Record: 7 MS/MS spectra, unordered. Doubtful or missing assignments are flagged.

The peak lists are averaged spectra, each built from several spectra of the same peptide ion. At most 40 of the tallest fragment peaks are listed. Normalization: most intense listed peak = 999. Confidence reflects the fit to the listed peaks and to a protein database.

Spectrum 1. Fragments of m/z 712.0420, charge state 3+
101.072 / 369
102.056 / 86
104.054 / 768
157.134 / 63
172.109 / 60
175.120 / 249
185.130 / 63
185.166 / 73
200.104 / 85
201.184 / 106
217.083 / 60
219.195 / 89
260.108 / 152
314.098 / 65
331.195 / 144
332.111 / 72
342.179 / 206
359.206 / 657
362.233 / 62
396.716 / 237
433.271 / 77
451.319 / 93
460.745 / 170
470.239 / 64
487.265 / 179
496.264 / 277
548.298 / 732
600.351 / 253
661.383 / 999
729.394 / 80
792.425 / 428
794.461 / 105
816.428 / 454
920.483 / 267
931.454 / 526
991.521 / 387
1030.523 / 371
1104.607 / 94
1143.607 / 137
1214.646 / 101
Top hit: (itraq8)-GADLMQALVDSELQPSR (almost certain, 99%)
Modifications: an iTRAQ 8-plex tag on the N-terminus; Formula: C83[13C]7H152N25[15N]O31S; Monoisotopic mass: 2133.1043 Da; Backbone bonds with an ion: 15 of 16; Protein match: Tyrosine--tRNA ligase (tyrS, P0AGJ9)
Assignments: 101.072 imm(Q); 102.056 imm(E); 104.054 imm(M); 157.134 internal AL-CO; 172.109 internal QA-CO; 175.120 y1; 185.130 internal AL; 200.104 internal QA; 217.083 internal SE; 260.108 internal MQ; 314.098 internal DSE-H2O; 332.111 internal DSE; 342.179 y3-NH3; 359.206 y3; 362.233 b1; 433.271 b2; 470.239 y4-NH3; 487.265 y4; 548.298 b3; 600.351 y5; 661.383 b4; 729.394 y6; 792.425 b5; 816.428 y7; 920.483 b6; 931.454 y8; 991.521 b7; 1030.523 y9; 1104.607 b8; 1143.607 y10; 1214.646 y11

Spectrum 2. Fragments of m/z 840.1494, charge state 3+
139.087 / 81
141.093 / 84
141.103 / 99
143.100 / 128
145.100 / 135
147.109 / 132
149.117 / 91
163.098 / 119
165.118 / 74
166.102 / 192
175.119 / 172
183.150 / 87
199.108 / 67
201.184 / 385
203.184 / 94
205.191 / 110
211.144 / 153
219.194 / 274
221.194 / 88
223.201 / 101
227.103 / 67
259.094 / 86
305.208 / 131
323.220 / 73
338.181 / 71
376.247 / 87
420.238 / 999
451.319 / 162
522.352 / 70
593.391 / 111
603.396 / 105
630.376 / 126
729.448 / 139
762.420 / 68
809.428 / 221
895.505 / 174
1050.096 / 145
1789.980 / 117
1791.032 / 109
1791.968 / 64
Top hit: (itraq8)-DPLVPEENDK(itraq8)TTVIALR (highly likely, 90%)
Modifications: an iTRAQ 8-plex tag on the N-terminus and an iTRAQ 8-plex tag on K10; Formula: C97[13C]14H188N28[15N]2O35; Monoisotopic mass: 2517.4264 Da; Backbone bonds with an ion: 5 of 16; Protein match: DNA-directed RNA polymerase subunit omega (rpoZ, P0A800)
Assignments: 175.119 y1; 305.208 intact tag; 420.238 b1; 603.396 y8++; 630.376 b3; 729.448 b4; 895.505 y13++; 1050.096 y16++; 1789.980 y13

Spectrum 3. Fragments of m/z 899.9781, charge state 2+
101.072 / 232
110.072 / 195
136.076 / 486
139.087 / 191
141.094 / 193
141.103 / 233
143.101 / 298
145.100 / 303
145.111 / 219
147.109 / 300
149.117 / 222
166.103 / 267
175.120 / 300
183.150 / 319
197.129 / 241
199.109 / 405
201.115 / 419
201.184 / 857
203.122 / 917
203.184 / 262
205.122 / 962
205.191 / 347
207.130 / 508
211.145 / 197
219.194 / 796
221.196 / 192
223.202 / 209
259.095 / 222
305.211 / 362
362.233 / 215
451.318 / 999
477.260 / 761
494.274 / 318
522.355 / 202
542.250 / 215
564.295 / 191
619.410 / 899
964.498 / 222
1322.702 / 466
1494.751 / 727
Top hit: (itraq8)-GDSLASEVIEYVGR (highly likely, 90%)
Modifications: an iTRAQ 8-plex tag on the N-terminus; Formula: C71[13C]7H127N20[15N]O27; Monoisotopic mass: 1797.9415 Da; Backbone bonds with an ion: 6 of 13; Protein match: DNA-binding transcriptional dual regulator NagC (nagC, P0AF20)
Assignments: 136.076 imm(Y); 175.120 y1; 305.211 intact tag; 362.233 b1; 477.260 b2; 494.274 y4; 564.295 b3; 964.498 b7; 1322.702 y12

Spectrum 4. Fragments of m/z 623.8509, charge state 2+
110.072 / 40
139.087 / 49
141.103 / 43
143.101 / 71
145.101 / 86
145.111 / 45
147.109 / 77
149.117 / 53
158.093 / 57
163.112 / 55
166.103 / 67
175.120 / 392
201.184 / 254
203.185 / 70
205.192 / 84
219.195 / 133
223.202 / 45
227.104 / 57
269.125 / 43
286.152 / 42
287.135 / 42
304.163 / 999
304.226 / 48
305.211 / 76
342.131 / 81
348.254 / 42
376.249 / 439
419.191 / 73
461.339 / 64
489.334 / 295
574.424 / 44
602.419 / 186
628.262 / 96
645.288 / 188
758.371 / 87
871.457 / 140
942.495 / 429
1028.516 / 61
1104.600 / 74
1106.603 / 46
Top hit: (itraq8)-ALLPEDER (almost certain, 99%)
Modifications: an iTRAQ 8-plex tag on the N-terminus; Formula: C47[13C]7H91N14[15N]O18; Monoisotopic mass: 1245.6872 Da; Backbone bonds with an ion: 6 of 7; Protein match: Fructoselysine 3-epimerase (frlC, P45541)
Assignments: 158.093 y1-NH3; 175.120 y1; 227.104 internal PE; 286.152 y2-H2O; 287.135 y2-NH3; 304.163 y2; 305.211 intact tag; 342.131 internal PED; 348.254 a1; 376.249 b1; 419.191 y3; 461.339 a2; 489.334 b2; 574.424 a3; 602.419 b3; 628.262 y5-NH3; 645.288 y5; 758.371 y6; 871.457 y7

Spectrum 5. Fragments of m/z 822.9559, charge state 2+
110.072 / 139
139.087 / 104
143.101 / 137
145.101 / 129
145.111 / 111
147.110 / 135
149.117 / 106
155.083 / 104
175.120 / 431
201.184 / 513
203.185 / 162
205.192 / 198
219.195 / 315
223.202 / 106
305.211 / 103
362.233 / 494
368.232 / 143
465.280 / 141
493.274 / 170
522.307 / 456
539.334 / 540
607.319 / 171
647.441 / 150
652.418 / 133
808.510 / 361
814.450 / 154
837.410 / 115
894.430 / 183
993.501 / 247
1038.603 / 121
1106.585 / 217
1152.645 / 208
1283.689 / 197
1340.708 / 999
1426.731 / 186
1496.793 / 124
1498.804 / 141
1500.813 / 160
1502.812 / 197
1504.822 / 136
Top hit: (itraq8)-GMNTEGVLPGPLR (almost certain, 99%)
Modifications: an iTRAQ 8-plex tag on the N-terminus; Formula: C64[13C]7H121N20[15N]O21S; Monoisotopic mass: 1643.8972 Da; Backbone bonds with an ion: 8 of 12; Protein match: L-serine dehydratase 1 (sdaA, P16095)
Assignments: 155.083 internal PG; 175.120 y1; 305.211 intact tag; 362.233 b1; 368.232 y3-NH3; 465.280 a2; 493.274 b2; 522.307 y5-NH3; 539.334 y5; 607.319 b3; 652.418 y6; 808.510 y8; 814.450 precursor-NH3++; 837.410 b5; 894.430 b6; 993.501 b7; 1038.603 y10; 1106.585 b8; 1152.645 y11; 1283.689 y12; 1340.708 b11-NH3

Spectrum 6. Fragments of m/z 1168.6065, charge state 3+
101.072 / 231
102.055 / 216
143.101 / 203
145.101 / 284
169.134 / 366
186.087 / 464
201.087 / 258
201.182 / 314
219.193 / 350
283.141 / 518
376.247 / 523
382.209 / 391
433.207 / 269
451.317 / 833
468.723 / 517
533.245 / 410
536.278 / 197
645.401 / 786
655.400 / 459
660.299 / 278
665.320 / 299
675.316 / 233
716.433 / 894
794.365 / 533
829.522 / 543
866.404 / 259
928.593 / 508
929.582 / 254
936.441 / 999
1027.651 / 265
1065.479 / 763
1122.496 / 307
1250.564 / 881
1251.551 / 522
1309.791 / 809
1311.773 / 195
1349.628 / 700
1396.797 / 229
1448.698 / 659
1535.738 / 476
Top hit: (itraq8)-AC(cam)EEAAEGQVVSPVNFN(deam)SPGQVVIAGHK(itraq8) (about even, 55%) or (itraq8)-AC(cam)EEAAEGQVVSPVN(deam)FNSPGQVVIAGHK(itraq8) (about even, 45%)
Localization is not certain.
Protein match: Malonyl CoA-acyl carrier protein transacylase (fabD, P0AAI9)
Assignments (best match): 101.072 imm(Q); 102.055 imm(E); 186.087 internal GQ; 201.087 internal EA; 283.141 internal PGQ; 376.247 b1; 382.209 internal PGQV; 451.317 y1; 536.278 b2; 645.401 y3; 655.400 y10++; 660.299 internal PVNFN(deam)S; 665.320 b3; 716.433 y4; 794.365 b4; 829.522 y5; 928.593 y6; 929.582 y6 13C; 936.441 b6; 1027.651 y7; 1065.479 b7; 1122.496 b8; 1250.564 b9; 1251.551 b9 13C; 1309.791 y10; 1349.628 b10; 1396.797 y11; 1448.698 b11; 1535.738 b12

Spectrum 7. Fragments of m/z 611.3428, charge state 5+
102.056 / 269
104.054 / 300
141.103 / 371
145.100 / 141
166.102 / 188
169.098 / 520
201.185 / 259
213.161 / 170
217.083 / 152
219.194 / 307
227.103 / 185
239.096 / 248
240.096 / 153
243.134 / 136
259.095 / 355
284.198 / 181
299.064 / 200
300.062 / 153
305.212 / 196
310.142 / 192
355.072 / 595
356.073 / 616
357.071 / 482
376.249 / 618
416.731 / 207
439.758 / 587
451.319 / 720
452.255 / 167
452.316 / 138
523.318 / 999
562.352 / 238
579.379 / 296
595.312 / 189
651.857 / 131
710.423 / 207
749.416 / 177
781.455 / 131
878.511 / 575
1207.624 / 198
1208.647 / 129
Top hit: (itraq8)-AFPETAATGGIIESELVAIPAMQK(itraq8) (highly likely, 90%)
Modifications: an iTRAQ 8-plex tag on the N-terminus and an iTRAQ 8-plex tag on K24; Formula: C123[13C]14H226N32[15N]2O41S; Monoisotopic mass: 3051.6776 Da; Backbone bonds with an ion: 9 of 23; Protein match: D-serine dehydratase (dsdA, P00926)
Assignments: 102.056 imm(E); 104.054 imm(M); 141.103 internal PA-CO; 169.098 internal PA; 213.161 internal LV; 217.083 internal ES; 227.103 internal PE; 243.134 internal IE; 284.198 internal GII; 305.212 intact tag; 376.249 b1; 439.758 y5++; 451.319 y1; 452.316 y1 13C; 523.318 b2; 562.352 y2-NH3; 579.379 y2; 710.423 y3; 749.416 b4; 781.455 y4; 878.511 y5; 1207.624 b10; 1208.647 y21-NH3++

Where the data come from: The sample is from Escherichia coli. Fragmentation: HCD.